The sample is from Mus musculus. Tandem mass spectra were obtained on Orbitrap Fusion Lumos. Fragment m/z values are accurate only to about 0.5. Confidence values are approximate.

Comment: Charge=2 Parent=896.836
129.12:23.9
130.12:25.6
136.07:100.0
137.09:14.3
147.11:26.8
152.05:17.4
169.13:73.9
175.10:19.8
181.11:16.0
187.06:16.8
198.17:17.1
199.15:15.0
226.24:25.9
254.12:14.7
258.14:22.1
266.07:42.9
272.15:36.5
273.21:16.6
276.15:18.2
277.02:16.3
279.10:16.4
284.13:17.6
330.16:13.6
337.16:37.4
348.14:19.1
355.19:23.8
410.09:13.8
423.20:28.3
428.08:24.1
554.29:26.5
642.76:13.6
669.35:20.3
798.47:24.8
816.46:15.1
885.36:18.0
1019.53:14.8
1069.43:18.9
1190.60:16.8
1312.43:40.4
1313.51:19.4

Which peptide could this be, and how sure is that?
#1 EGPVGGES[Phospho]DSEDMFEK, probability 95%

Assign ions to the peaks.
129.12 [y1-18] | 130.12 [y1-17] | 147.11 [y1] | 169.13 [b2-18] | 187.06 [b2] | 258.14 [y2-18] | 266.07 [b3-18] | 276.15 [y2] | 284.13 [b3] | 355.19 [a4] | 423.20 [y3] | 554.29 [y4] | 669.35 [y5] | 798.47 [y6] | 885.36 [y7] | 1069.43 [y9-98] | 1312.43 [y12-98] | 1313.51 [y12-98 iso1]

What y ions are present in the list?
y1, y2, y3, y4, y5, y6 and y7.